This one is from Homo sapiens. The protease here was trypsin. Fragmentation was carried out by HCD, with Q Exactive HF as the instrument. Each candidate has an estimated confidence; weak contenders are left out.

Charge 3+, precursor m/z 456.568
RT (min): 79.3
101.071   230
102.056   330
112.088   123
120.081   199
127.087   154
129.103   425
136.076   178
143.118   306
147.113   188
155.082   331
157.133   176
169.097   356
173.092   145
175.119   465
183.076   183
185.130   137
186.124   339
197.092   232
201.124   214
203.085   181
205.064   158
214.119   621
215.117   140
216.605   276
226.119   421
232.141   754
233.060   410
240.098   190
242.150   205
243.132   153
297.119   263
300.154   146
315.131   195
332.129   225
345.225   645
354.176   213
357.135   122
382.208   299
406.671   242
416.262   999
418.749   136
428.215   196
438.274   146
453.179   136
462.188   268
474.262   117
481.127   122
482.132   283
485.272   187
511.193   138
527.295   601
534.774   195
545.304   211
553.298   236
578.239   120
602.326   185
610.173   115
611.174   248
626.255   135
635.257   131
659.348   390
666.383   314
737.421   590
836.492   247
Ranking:
* EAVCEVALDYKK, probability 99%
Theoretical neutral mass: 1366.6803 Da
Matched intensity: 21%
Backbone bonds with an ion: 7 of 11
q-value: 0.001
Protein match: Spectrin beta chain, non-erythrocytic 1 (SPTBN1, Q01082)
Position in protein: 2259-2270
Taxon: Homo sapiens
Residues the ladder does not order: E1-V3, C4-E5, Y10-K11
Identified fragments:
147.113  y1
438.274  y3
553.298  y4
666.383  y5
737.421  y6
836.492  y7
418.749  y7 2+
534.774  y9 2+
300.154  b3
129.103  y1-H2O
474.262  y8-H2O 2+
183.076  b2-H2O
102.056  a1
173.092  a2
136.076  imm. Y